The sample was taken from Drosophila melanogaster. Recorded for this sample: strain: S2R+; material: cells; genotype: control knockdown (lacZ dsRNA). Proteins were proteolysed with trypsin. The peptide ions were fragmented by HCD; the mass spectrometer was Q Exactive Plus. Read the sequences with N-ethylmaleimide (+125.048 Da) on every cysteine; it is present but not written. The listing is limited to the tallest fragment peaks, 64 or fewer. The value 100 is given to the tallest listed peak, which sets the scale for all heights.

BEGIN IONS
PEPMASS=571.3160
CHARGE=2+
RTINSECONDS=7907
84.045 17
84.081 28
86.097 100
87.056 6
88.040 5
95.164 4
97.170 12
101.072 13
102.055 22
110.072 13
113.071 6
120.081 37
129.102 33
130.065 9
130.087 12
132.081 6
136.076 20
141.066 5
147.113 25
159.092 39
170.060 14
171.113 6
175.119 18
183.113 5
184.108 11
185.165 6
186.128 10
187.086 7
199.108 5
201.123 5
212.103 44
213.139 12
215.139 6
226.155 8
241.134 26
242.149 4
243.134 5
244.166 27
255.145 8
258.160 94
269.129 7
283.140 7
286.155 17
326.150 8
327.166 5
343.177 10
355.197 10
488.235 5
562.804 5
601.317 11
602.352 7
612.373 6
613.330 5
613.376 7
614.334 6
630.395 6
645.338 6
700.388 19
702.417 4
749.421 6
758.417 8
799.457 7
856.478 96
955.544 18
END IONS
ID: WVGVVLDEPK
Match confidence: 0.99
Elemental formula: C54H84N12O15 | Cleavages seen: 8 of 9 | Source protein: Dynactin subunit 1 (DCTN1-p150, P13496) | Protein positions: 36-45 | Protein's organism: Drosophila melanogaster | Precursor neutral mass: 1140.617 Da | Residues the ladder does not order: D7-E8
Annotation: imm E-H2O 84.045; imm K-NH3 84.081; imm L/I 86.097; imm D 88.040; imm E 102.055; y1-H2O 129.102; y1-NH3 130.087; y1 147.113; imm W 159.092; y2-H2O 226.155; y2 244.166; a2 258.160; b2 286.155; b3 343.177; y3-H2O 355.197; y4 488.235; p-NH3(2+) 562.804; y5 601.317; y6 700.388; y7 799.457; y8 856.478; y9 955.544